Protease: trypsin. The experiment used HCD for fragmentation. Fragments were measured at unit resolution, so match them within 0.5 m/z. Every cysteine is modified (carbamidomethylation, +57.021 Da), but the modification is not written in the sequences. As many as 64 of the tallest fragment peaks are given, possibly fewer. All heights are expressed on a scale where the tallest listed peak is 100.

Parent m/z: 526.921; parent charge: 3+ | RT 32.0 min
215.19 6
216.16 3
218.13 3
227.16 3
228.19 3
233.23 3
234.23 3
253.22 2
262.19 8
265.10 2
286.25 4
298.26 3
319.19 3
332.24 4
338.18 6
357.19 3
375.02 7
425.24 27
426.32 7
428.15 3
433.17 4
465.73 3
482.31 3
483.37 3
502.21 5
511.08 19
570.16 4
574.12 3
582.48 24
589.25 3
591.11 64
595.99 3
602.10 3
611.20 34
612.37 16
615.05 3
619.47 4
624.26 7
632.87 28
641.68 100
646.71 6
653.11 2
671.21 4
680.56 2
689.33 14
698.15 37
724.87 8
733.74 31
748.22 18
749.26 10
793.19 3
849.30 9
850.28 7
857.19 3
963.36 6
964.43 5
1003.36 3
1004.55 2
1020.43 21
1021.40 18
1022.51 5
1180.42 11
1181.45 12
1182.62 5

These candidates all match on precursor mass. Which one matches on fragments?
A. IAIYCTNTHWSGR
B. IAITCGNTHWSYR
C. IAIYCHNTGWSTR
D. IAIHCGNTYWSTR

B. Matched b and y ions per candidate: 7 for A, 16 for B, 4 for C and 5 for D.

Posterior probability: 99%
Explained peaks: 298.26 = b3, 338.18 = y2, 425.24 = y3 or y6^2, 482.31 = y7^2, 511.08 = y8^2, 591.11 = y9^2, 611.20 = y4, 612.37 = y4 isotope, 641.68 = y10^2, 698.15 = y11^2, 733.74 = y12^2, 748.22 = y5, 749.26 = y5 isotope, 849.30 = y6, 963.36 = y7, 1003.36 = y8-17, 1020.43 = y8, 1180.42 = y9